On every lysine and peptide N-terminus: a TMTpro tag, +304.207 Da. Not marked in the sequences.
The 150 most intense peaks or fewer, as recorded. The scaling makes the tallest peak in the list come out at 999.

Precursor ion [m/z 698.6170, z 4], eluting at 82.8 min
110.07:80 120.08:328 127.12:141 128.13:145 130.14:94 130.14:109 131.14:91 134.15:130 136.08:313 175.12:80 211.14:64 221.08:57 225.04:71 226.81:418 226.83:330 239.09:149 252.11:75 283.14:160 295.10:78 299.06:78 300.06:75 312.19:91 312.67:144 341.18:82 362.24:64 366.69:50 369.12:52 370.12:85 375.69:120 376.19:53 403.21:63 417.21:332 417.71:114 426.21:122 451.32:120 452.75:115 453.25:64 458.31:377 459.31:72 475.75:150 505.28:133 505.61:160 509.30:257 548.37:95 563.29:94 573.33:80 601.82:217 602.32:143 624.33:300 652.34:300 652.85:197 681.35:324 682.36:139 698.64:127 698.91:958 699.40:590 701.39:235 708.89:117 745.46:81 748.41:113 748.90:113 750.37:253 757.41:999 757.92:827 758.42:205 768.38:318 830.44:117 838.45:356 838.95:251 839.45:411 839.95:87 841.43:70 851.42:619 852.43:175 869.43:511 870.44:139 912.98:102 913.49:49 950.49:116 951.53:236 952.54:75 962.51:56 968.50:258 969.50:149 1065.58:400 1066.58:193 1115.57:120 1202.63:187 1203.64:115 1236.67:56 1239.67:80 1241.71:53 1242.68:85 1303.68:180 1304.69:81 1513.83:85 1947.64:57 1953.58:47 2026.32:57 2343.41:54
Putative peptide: GFDGSTVFYPLTHNLHQDGILR (0.99)
Theoretical neutral mass: 2790.4414 Da
Explained intensity: 65%
Cleavages seen: 19 of 21
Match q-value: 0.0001
Neutral mass: 2790.439 Da
Stretches of unproven order: G19-L21
Peak assignments:
- 175.12: y1+
- 458.31: y4+
- 573.33: y5+
- 701.39: y6+
- 838.45: y7+
- 951.53: y8+
- 1065.58: y9+
- 1202.63: y10+
- 601.82: y10++
- 1303.68: y11+
- 652.34: y11++
- 708.89: y12++
- 1513.83: y13+
- 757.41: y13++
- 505.28: y13+++
- 362.24: b1+
- 509.30: b2+
- 624.33: b3+
- 681.35: b4+
- 768.38: b5+
- 869.43: b6+
- 968.50: b7+
- 1115.57: b8+
- 748.41: y13-H2O++
- 748.90: y13-NH3++
- 830.44: y14-NH3++
- 750.37: b5-H2O+
- 851.42: b6-H2O+
- 950.49: b7-H2O+
- 841.43: a6+
- 211.14: PL internal
- 252.11: HN internal
- 312.19: PLT internal
- 563.29: PLTHN internal
- 110.07: immonium H
- 120.08: immonium F
- 136.08: immonium Y
- 127.12: reporter ion
- 128.13: reporter ion
- 130.14: reporter ion
- 130.14: reporter ion
- 131.14: reporter ion
- 134.15: reporter ion
- 459.31: y4+ isotope
- 505.61: y13+++ isotope
- 602.32: y10++ isotope
- 652.85: y11++ isotope
- 682.36: b4+ isotope
- 757.92: y13++ isotope
- 758.42: y13++ 2nd isotope
- 852.43: b6-H2O+ isotope
- 870.44: b6+ isotope
- 952.54: y8+ isotope
- 969.50: b7+ isotope
- 1066.58: y9+ isotope
- 1203.64: y10+ isotope
- 1304.69: y11+ isotope

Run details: Cleavage enzyme: trypsin. Mass spectrometer used: Orbitrap Fusion Lumos.